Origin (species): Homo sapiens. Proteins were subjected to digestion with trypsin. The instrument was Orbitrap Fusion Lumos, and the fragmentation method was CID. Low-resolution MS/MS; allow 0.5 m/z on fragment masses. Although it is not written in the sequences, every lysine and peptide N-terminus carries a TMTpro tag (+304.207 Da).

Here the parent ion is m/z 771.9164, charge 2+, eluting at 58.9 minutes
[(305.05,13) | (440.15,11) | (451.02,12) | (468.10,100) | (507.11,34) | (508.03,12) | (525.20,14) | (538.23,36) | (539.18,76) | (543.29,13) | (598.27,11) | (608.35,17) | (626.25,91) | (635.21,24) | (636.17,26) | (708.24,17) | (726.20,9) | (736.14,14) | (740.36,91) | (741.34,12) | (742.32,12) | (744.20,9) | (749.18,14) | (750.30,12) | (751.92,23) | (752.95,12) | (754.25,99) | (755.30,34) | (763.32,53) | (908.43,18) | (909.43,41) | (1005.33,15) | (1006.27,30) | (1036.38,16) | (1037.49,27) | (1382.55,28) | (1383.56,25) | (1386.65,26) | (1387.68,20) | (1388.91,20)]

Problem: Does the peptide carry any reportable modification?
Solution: No modifications to list.

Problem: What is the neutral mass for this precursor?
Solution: Mass (neutral) 1541.818 Da, computed as (m/z − 1.00728) × 2.

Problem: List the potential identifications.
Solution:
#1 SDGAPASDSK - 99%

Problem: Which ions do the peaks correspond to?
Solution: b2 = 507.11, b2 iso1 = 508.03, y2 = 538.23, b4 = 635.21, y3-NH3 = 636.17, y4 = 740.36, y4 iso1 = 741.34, y6 = 908.43, b8 = 1005.33, y8 = 1036.38

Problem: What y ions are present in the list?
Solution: y2, y4, y6 and y8.